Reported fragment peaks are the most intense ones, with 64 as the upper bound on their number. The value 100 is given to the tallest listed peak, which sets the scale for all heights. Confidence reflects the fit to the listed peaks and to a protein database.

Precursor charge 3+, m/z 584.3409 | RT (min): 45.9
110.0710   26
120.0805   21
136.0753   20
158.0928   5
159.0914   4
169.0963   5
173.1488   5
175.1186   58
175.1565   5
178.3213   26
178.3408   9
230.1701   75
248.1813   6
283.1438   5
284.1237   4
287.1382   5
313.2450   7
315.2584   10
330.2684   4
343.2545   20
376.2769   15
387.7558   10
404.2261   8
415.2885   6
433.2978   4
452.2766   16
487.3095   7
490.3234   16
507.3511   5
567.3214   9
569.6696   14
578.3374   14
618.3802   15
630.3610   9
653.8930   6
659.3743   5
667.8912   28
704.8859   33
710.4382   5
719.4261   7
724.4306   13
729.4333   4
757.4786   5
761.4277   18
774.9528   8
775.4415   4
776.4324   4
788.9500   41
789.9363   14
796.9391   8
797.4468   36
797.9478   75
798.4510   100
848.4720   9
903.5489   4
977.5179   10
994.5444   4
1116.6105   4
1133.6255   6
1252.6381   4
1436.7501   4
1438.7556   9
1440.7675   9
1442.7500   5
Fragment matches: 175.1186 = y1 | 387.7558 = y4^2+ | 903.5489 = y5 | 452.2766 = y5^2+ | 1133.6255 = y7 | 567.3214 = y7^2+ | 704.8859 = y9^2+ | 343.2545 = b1 | 490.3234 = b2 | 618.3802 = b3 | 719.4261 = b4 | 848.4720 = b5 | 977.5179 = b6 | 667.8912 = b7^2+ | 724.4306 = b8^2+ | 788.9500 = b9^2+ | 158.0928 = y1-NH3 | 287.1382 = y2-NH3 | 757.4786 = y4-NH3 | 1116.6105 = y7-NH3 | 659.3743 = b7-NH3^2+ | 315.2584 = a1 | 578.3374 = precursor-H2O^3+ | 729.4333 = int EEK[TMT6plex]I | 120.0805 = F immonium | 230.1701 = tag ion
Call: [TMT6plex]-LFQTEEK[TMT6plex]IER
ID confidence: high, 99%
Molecular formula: C73[13C]8H133N17[15N]2O23
Precursor mass error: -1.3 ppm
Bonds covered: 9 of 9
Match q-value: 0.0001
From protein: Zinc finger CCCH-type with G patch domain-containing protein (ZGPAT, Q8N5A5)
Measured neutral mass: 1750.001 Da
Residues whose order the peaks leave open: none

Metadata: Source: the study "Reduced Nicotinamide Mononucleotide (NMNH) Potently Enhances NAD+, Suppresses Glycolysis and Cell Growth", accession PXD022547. The sample was prepared from Homo sapiens. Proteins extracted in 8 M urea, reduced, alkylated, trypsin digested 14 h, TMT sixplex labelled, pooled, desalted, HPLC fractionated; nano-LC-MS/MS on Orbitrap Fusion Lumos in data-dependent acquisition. Experimental condition: material: cultured cells. enzyme=trypsin. Fragmentation was carried out by HCD, with Orbitrap Fusion Lumos as the instrument.